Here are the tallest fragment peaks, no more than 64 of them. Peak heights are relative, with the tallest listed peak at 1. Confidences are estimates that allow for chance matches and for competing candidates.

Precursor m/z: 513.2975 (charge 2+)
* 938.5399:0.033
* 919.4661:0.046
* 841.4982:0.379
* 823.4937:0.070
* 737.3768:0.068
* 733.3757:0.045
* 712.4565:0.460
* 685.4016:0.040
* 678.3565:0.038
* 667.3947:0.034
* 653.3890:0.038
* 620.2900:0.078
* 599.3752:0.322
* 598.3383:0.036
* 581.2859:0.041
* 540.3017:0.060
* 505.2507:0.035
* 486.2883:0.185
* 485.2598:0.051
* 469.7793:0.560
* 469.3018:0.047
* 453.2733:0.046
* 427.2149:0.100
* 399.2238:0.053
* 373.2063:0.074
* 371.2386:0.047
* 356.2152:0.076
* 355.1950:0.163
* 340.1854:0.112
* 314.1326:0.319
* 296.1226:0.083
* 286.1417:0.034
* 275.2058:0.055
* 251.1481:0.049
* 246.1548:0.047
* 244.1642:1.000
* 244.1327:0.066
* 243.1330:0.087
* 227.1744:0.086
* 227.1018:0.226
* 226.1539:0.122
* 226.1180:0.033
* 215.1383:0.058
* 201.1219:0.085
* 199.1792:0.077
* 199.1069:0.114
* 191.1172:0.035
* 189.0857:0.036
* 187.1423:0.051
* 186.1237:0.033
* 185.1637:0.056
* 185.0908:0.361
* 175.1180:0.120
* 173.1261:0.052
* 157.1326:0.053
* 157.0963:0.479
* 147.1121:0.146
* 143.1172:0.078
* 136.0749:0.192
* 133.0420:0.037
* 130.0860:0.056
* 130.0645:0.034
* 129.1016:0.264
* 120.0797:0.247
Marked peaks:
- y(1) +K, 147.1121
- y(2) +P, 244.1642
- y(3) +E, 373.2063
- y(4) +L, 486.2883
- y(5) +L, 599.3752
- y(6) +L, 712.4565
- y(7) +E, 841.4982
- y(8)++ +P, 469.7793
- b(2) +SP, 185.0908
- b(3) +E, 314.1326
- b(4) +L, 427.2149
- b(5) +L, 540.3017
- b(6) +L, 653.3890
- y(1)-H2O, 129.1016
- y(1)-NH3, 130.0860
- y(2)-H2O, 226.1539
- y(3)-H2O, 355.1950
- y(7)-H2O, 823.4937
- b(3)-H2O, 296.1226
- a(2), 157.0963
- a(3), 286.1417
- a(4), 399.2238
- internal PE-CO, 199.1069
- internal LL-CO, 199.1792
- internal EL-CO, 215.1383
- internal PE, 227.1018
- internal LL, 227.1744
- internal EL, 243.1330
- internal PEL, 340.1854
- internal ELL, 356.2152
- internal ELLL, 469.3018
Leading candidate: SPELLLEPK
Chance of being right: 0.99
Modified residues: none
Elemental formula: C47H80N10O15
Error: -0.0 ppm
Explained intensity: 76%
Protein: Cyclin-dependent kinase 11.2 (cdk-11.2, Q23357)
Protein positions: 480-488
Observed mass: 1024.580 Da
Order taken from the database: none

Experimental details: organism=Caenorhabditis elegans. The proteins were cleaved with trypsin. Instrument: Orbitrap Exploris 480; fragmentation: HCD.